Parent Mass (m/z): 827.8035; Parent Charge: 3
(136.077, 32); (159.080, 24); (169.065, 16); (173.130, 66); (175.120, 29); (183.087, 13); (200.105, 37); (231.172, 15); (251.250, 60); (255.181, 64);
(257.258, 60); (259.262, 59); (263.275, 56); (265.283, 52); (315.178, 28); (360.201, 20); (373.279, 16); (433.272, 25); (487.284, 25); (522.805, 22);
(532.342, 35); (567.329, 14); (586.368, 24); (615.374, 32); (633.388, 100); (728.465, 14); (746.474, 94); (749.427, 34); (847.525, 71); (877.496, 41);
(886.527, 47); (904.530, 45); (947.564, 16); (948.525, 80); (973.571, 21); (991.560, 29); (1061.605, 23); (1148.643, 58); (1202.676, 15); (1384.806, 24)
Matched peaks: 175.120 y1; 360.201 y3; 586.368 y5; 749.427 y6; 877.496 y7; 948.525 y8; 1061.605 y9; 1148.643 y10; 433.272 b1; 532.342 b2; 633.388 b3; 746.474 b4; 847.525 b5; 904.530 b6; 991.560 b7; 522.805 y9-NH3++; 615.374 b3-H2O; 728.465 b4-H2O; 886.527 b6-H2O; 973.571 b7-H2O; 1202.676 b10-H2O; 200.105 int AQ; 136.077 immonium Y
Candidates, best first:
1. [TMTpro]-QVTITGSAASISLAQYLINAR [very high, 99%]
Formula: C103[13C]7H186N28[15N]2O34
Matched intensity: 60%
Protein match: Poly(rC)-binding protein 1 (Pcbp1, G3HXL1)
Position in protein: 326-346
Precursor neutral mass: 2480.389 Da

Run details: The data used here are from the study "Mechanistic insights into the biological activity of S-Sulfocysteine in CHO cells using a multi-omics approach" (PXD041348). Organism(s): Cricetulus griseus. Cell pellets lysed in RIPA, reduced/alkylated, on-bead trypsin digestion (KingFisher), TMTpro 16plex labeling, mixed, high-pH reversed-phase fractionation; nanoLC on Aurora C18 column with timsTOF Pro in DDA-PASEF positive mode. Conditions of this sample: run type: fraction series; strain: CHO-K1 GS; material: cells; extract: tryptic peptides, high pH reversed-phase fraction; fraction: fraction 2. Digested with trypsin. Mass spectrometer: timsTOF Pro.